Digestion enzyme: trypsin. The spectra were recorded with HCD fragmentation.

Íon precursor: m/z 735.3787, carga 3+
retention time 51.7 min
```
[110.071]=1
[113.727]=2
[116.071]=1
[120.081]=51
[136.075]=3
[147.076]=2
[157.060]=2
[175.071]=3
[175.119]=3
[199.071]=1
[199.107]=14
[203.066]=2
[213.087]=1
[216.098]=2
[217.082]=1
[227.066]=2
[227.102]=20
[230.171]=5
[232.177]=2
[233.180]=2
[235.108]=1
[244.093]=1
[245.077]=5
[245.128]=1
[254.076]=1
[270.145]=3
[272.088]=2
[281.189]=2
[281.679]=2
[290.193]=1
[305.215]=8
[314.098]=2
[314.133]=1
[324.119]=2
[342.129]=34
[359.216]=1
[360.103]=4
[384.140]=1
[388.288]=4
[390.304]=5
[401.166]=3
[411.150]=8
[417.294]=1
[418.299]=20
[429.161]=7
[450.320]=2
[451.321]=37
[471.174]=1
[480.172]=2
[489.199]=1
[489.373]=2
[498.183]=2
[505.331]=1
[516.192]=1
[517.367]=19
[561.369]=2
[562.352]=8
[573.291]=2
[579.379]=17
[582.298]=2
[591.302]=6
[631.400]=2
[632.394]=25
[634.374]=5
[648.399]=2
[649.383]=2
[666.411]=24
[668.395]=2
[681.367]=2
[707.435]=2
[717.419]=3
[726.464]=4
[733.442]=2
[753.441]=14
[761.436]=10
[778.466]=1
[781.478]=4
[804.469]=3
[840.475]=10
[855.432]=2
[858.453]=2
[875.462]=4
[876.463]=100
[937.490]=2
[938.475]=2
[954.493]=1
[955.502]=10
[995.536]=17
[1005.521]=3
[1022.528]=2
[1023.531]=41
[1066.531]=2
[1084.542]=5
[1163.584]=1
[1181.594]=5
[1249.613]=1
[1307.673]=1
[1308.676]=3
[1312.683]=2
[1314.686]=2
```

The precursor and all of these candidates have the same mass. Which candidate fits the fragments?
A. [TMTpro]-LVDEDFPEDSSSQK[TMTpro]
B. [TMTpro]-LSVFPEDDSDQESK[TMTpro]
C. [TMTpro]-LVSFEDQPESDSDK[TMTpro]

Choose A, [TMTpro]-LVDEDFPEDSSSQK[TMTpro]. Matched b and y ions by option: 16 for A, 3 for B and 5 for C.

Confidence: confident
Annotation: 120.08 imm(F); 147.08 internal-SS-CO; 157.06 internal-SS-H2O; 175.07 internal-SS; 199.11 internal-PE-CO; 203.07 internal-DS; 216.10 internal-SQ; 217.08 internal-DE-CO; 227.07 internal-DE-H2O; 227.10 internal-PE; 245.08 internal-DE; 245.13 internal-FP; 281.68 y2-NH3++; 290.19 y2++; 305.22 intact tag; 324.12 internal-PED-H2O; 342.13 internal-PED; 360.10 internal-DED; 390.30 a1; 418.30 b1; 429.16 internal-PEDS; 451.32 y1; 489.20 internal-EDFP; 489.37 a2; 516.19 internal-PEDSS; 517.37 b2; 561.37 y2-H2O; 562.35 y2-NH3; 579.38 y2; 582.30 y8-H2O++; 591.30 y8++; 632.39 b3; 648.40 y3-H2O; 649.38 y3-NH3; 666.41 y3; 733.44 a4; 753.44 y4; 761.44 b4; 840.48 y5; 858.45 b5-H2O; 876.46 b5; 937.49 y6-H2O; 938.48 y6-NH3; 955.50 y6; 995.54 a6; 1005.52 b6-H2O; 1023.53 b6; 1066.53 y7-H2O; 1084.54 y7; 1163.58 y8-H2O; 1181.59 y8